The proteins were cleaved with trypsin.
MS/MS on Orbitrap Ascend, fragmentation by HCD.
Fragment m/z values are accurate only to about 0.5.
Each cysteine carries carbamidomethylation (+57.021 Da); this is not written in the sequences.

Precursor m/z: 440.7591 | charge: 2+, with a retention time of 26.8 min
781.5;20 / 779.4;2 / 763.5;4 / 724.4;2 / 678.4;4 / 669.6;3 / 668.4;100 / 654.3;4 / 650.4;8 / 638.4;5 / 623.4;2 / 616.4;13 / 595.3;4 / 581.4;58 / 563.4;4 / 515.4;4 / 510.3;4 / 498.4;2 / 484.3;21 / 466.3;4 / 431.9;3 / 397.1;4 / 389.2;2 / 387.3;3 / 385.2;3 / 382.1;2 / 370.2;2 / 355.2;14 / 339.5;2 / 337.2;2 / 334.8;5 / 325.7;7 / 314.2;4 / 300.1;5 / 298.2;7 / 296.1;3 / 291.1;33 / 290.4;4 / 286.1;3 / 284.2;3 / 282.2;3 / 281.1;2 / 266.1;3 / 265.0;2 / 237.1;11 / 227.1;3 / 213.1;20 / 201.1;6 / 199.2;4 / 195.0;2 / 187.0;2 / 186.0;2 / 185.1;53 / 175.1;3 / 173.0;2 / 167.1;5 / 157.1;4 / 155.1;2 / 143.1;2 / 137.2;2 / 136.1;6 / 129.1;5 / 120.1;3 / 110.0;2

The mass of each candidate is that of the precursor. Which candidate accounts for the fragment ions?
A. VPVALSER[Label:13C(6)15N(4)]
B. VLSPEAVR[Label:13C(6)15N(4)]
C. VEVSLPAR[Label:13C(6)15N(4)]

The answer is B. In terms of matched b and y ions, the counts are 4 for A, 12 for B and 3 for C.

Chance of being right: 99%
Fragment matches:
ion	m/z
y1-H2O	167.1
y1	185.1
b2	213.1
b3-H2O	282.2
y2	284.2
y5 2+	291.1
b3	300.1
y3-H2O	337.2
y3	355.2
y4-H2O	466.3
y4	484.3
y5-H2O	563.4
y5	581.4
y6-H2O	650.4
y6	668.4
y6 13C	669.6
b7-H2O	678.4
y7-H2O	763.5
y7	781.5